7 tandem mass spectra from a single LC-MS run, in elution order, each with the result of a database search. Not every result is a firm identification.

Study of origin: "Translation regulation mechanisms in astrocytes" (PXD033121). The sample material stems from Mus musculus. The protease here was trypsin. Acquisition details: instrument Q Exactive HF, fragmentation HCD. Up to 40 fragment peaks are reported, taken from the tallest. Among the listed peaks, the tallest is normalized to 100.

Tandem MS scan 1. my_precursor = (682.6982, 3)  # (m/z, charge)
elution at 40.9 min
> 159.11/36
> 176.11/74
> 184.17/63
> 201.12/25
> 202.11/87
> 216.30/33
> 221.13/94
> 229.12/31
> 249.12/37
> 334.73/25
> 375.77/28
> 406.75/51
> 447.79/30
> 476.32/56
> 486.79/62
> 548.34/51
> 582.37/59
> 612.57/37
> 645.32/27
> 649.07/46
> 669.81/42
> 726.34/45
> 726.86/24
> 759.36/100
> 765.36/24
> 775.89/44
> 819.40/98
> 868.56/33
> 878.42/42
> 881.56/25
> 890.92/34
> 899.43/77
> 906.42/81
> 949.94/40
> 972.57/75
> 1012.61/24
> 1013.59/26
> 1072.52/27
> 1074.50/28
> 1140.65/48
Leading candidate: C[Carbamidomethyl]RVNSAAFPAPIE[Carbamidomethyl]KTISK, 20% or C[Carbamidomethyl]RVNSAAFPAPIEK[Carbamidomethyl]TISK, 15%
Same sequence; the site is what is uncertain.
Interpreted peaks for the leading candidate: 486.79 -> y8 2+, 726.86 -> b13-H2O 2+, 759.36 -> b7, 878.42 -> a8, 906.42 -> b8, 972.57 -> y8, 1074.50 -> b10, 1140.65 -> y10

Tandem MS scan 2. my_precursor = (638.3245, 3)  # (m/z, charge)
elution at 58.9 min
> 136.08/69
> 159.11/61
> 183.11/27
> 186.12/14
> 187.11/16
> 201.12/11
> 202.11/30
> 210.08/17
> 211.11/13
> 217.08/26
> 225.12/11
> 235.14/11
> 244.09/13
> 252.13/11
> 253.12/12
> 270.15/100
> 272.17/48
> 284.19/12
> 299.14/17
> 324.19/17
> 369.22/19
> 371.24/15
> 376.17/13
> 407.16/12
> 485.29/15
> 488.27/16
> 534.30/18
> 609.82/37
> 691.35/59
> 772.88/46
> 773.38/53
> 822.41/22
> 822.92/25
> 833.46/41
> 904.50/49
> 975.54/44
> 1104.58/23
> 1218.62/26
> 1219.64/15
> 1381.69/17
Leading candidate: [Acetyl]-INVYYNEAAGNKYVPR, 35%
Interpreted peaks: 136.08 -> Imm-Y, 186.12 -> y3 2+, 244.09 -> internal NE, 252.13 -> b2-H2O, 253.12 -> b2-NH3, 270.15 -> b2, 272.17 -> y2, 369.22 -> b3, 371.24 -> y3, 407.16 -> internal YNE, 488.27 -> y9 2+, 534.30 -> y4, 609.82 -> y11 2+, 691.35 -> y12 2+, 772.88 -> y13 2+, 773.38 -> y13 2+ M+1, 822.41 -> y14 2+, 822.92 -> y14 2+ M+1, 833.46 -> y7, 904.50 -> y8, 975.54 -> y9, 1104.58 -> y10, 1218.62 -> y11, 1381.69 -> y12

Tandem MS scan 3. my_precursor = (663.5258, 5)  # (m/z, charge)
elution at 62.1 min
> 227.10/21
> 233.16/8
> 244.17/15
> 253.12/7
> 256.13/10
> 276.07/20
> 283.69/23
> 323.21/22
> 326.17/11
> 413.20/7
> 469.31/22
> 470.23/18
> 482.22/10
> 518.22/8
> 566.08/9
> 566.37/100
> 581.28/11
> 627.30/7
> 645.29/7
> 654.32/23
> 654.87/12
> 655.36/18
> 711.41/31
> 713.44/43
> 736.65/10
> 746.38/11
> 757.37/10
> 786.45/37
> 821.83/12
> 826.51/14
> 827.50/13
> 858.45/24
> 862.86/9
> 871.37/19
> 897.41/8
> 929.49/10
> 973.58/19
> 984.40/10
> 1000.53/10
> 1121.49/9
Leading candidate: ESKYGPPC[Carbamidomethyl]PPC[Carbamidomethyl]PAPEFEGGPSVFLFPPKPK, 60%
Interpreted peaks: 244.17 -> y2, 283.69 -> y5 2+, 323.21 -> internal PPK, 469.31 -> y4, 566.37 -> y5, 645.29 -> b6-NH3, 713.44 -> y6, 826.51 -> y7, 1121.49 -> b21 2+

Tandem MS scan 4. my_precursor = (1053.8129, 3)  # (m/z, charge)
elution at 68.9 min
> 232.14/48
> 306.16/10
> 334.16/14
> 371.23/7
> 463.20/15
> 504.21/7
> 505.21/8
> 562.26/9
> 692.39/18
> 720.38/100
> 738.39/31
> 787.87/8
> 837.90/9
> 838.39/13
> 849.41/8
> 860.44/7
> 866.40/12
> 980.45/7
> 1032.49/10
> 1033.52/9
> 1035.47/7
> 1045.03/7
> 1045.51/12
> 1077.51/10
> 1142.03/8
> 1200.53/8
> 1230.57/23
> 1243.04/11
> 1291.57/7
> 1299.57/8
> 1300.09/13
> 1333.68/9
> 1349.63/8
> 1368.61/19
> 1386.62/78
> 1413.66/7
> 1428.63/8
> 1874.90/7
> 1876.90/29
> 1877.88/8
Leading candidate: FWEVISDEHGIDPTGSYH[Carbamidomethyl]GDSDLQLER, 25% or FWEVISDEHGIDPTGSYHGD[Carbamidomethyl]SDLQLER, 10%
Same sequence; the site is what is uncertain.
Interpreted peaks for the leading candidate: 306.16 -> a2, 334.16 -> b2, 463.20 -> b3, 562.26 -> b4, 860.44 -> y7, 866.40 -> y15 2+, 980.45 -> y17 2+, 1032.49 -> y9, 1200.53 -> b10, 1243.04 -> y22 2+, 1299.57 -> y23 2+, 1428.63 -> b12

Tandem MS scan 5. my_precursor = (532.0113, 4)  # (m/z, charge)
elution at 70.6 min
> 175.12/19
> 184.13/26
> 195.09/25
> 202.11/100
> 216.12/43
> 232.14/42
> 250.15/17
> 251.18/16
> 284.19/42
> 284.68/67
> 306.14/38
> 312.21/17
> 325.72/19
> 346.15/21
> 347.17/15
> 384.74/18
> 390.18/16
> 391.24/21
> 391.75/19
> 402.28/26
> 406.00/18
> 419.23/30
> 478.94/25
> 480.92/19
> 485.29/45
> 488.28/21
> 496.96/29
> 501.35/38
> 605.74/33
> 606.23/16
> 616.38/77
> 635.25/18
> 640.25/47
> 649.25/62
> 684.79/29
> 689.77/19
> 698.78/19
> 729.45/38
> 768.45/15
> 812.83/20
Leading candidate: GHYTEGAELVDSVLDVVRK + a calcium ion in place of two protons (+37.947 Da) (site open), 40%
Interpreted peaks: 195.09 -> b2, 251.18 -> y4 2+, 402.28 -> y3, 501.35 -> y4, 605.74 -> b11 2+, 616.38 -> y5, 640.25 -> b12-H2O 2+, 649.25 -> b12 2+, 689.77 -> b13-H2O 2+, 698.78 -> b13 2+, 729.45 -> y6, 812.83 -> b15 2+

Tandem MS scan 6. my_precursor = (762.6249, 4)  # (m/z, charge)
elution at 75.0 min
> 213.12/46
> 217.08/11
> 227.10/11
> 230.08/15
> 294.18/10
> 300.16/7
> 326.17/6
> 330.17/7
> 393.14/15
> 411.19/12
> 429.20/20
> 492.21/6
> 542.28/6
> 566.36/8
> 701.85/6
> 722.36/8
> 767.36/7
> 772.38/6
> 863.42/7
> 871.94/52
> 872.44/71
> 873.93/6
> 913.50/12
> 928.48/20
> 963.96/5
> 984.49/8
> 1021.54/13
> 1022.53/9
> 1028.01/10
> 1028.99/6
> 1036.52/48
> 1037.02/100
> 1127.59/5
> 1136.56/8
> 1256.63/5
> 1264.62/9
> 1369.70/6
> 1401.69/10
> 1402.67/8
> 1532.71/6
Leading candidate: unidentified

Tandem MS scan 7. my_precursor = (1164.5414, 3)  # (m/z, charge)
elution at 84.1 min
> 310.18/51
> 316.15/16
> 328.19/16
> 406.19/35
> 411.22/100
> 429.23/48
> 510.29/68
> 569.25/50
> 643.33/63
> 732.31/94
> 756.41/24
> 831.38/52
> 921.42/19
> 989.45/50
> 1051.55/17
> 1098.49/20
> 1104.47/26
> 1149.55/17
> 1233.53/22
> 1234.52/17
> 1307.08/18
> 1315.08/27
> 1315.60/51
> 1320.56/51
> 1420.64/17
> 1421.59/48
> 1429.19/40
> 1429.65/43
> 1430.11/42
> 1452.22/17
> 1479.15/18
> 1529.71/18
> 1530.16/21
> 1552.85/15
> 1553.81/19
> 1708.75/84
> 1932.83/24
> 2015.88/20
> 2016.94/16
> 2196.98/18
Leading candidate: [Acetyl]-ATLTVDKSSSTVYM[Oxidation]QLSSLTSEDSAVYYC[Carbamidomethyl]AR, 40%
Interpreted peaks: 310.18 -> b3-H2O, 316.15 -> internal TVD, 328.19 -> b3, 406.19 -> y3, 411.22 -> b4-H2O, 429.23 -> b4, 510.29 -> b5-H2O, 569.25 -> y4, 643.33 -> b6, 732.31 -> y5, 831.38 -> y6, 989.45 -> y8, 1104.47 -> y9, 1233.53 -> y10, 1320.56 -> y11, 1421.59 -> y12, 1708.75 -> y15